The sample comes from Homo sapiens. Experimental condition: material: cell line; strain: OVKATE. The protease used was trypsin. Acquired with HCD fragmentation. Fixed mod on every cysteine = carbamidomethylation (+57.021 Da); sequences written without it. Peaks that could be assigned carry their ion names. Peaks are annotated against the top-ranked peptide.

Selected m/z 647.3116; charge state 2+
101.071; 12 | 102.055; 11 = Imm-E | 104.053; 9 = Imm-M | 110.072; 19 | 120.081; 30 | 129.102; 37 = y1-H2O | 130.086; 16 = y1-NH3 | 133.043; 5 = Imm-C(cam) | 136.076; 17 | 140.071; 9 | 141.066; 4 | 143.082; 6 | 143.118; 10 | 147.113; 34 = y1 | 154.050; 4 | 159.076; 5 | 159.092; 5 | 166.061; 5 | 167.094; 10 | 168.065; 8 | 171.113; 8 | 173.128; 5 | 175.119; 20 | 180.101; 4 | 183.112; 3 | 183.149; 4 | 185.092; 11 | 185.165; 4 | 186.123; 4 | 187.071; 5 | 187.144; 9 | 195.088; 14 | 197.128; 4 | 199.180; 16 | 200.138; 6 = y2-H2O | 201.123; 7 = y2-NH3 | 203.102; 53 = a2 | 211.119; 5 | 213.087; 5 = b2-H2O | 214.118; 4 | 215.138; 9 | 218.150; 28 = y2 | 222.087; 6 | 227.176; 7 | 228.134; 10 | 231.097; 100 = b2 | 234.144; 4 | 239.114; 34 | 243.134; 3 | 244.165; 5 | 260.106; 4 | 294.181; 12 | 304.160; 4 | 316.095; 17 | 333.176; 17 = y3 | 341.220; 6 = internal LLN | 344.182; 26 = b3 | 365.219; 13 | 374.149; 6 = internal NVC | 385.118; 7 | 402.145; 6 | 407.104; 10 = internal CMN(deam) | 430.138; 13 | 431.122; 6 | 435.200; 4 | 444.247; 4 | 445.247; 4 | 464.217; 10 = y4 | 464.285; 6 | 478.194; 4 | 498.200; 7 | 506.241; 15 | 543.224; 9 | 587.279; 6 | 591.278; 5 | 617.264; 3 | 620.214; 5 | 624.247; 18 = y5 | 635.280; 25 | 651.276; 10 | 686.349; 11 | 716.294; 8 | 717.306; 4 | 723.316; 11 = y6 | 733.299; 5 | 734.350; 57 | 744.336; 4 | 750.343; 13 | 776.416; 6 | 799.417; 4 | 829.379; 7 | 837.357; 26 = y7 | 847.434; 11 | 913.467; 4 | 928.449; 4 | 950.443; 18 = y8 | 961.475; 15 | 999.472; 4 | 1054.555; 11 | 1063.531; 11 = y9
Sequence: TELLNVCMN(deam)AK
Probability correct: 99%
Modifications: deamidation on N9 | Monoisotopic mass: 1292.6105 Da | Precursor error: -1.4 ppm | Cleavages seen: 9 of 10 | Species: Homo sapiens | Order not fixed by the main ion series: T1-E2